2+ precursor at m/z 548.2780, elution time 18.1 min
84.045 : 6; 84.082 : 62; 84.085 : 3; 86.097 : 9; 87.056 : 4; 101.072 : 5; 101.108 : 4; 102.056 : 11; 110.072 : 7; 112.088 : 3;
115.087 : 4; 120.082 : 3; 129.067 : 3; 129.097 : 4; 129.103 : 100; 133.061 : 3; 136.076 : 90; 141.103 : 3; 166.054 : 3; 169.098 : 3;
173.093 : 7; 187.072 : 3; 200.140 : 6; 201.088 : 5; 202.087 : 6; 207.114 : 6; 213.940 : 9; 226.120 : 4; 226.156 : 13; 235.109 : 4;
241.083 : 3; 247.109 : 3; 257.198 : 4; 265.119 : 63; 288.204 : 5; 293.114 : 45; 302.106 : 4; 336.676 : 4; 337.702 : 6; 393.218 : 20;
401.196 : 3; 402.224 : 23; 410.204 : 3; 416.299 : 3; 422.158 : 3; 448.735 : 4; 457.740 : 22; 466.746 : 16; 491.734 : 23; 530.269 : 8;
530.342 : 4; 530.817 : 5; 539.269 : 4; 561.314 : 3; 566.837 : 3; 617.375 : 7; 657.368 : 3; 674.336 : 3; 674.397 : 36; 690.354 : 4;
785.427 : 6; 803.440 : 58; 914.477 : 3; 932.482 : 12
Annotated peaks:
* 288.204 = y2+ +RL
* 416.299 = y3+ +K
* 530.342 = y4+ +N
* 617.375 = y5+ +S
* 674.397 = y6+ +G
* 337.702 = y6++
* 803.440 = y7+ +E
* 402.224 = y7++
* 932.482 = y8+ +E
* 466.746 = y8++
* 293.114 = b2+ +YE
* 422.158 = b3+ +E
* 657.368 = y6-NH3+
* 785.427 = y7-H2O+
* 393.218 = y7-H2O++
* 914.477 = y8-H2O+
* 457.740 = y8-H2O++
* 265.119 = a2+
* 539.269 = parent-H2O++
* 187.072 = internal EG
* 84.045 = imm(E-H2O)
* 84.082 = imm(K-NH3)
* 86.097 = imm(L/I)
* 87.056 = imm(N)
* 101.108 = imm(K)
* 102.056 = imm(E)
* 112.088 = imm(R-NH3)
* 136.076 = imm(Y)
Possible peptides:
1) YEEGSNKRL	0.99
Formula: C46H74N14O17
Matched intensity: 66%
Cleavages seen: 7 of 8
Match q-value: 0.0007
Source protein: Proteasome subunit alpha type-3 (PSMA3, P25788)
Protein positions: 59-67
Organism: Homo sapiens
Residues whose order the peaks leave open: R8-L9

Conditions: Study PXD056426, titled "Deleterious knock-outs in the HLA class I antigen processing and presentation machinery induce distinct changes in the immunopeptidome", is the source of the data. Material from Homo sapiens was analysed. Conditions of this sample: strain: HAP1; material: cultured cells; extract: HLA class I immunopeptides (W6/32 immunoprecipitation). Enzyme: none (no digestion step). Note that the data were acquired on Q Exactive HF with HCD fragmentation.